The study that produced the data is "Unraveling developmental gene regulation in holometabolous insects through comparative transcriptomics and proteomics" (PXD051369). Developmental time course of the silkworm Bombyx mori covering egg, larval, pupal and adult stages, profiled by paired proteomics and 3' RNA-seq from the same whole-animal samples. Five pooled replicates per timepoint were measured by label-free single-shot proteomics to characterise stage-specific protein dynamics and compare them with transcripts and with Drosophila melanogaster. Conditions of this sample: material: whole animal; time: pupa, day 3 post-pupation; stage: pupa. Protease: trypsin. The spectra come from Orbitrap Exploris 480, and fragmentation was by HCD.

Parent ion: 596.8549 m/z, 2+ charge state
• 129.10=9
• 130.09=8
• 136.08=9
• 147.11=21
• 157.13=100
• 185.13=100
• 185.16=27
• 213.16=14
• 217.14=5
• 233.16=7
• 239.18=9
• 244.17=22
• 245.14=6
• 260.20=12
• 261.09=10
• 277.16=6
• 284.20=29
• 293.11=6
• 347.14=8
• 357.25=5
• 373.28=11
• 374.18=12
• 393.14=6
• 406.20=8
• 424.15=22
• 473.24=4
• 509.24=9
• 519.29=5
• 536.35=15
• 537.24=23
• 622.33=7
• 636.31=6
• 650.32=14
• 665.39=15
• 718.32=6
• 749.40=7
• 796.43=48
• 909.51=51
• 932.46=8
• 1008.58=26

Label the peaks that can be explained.
129.10	y1-H2O
130.09	y1-NH3
136.08	immonium Y
147.11	y1
157.13	a2
185.13	b2
185.16	int. LV-CO
213.16	int. LV
260.20	y2
261.09	int. ME
277.16	int. YL
284.20	b3
293.11	int. EY
373.28	y3
374.18	int. LME
406.20	int. EYL
424.15	int. MEY
473.24	int. VLME
536.35	y4
537.24	int. LMEY
665.39	y5
796.43	y6
909.51	y7
1008.58	y8

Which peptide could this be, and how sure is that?
ALVLMEYLIK, 99%

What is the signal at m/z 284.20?
The signal at m/z 284.20 corresponds to b3, namely the first 3 residues (ALV), charge 1+.

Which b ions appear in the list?
b2 and b3.

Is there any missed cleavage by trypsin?
Zero.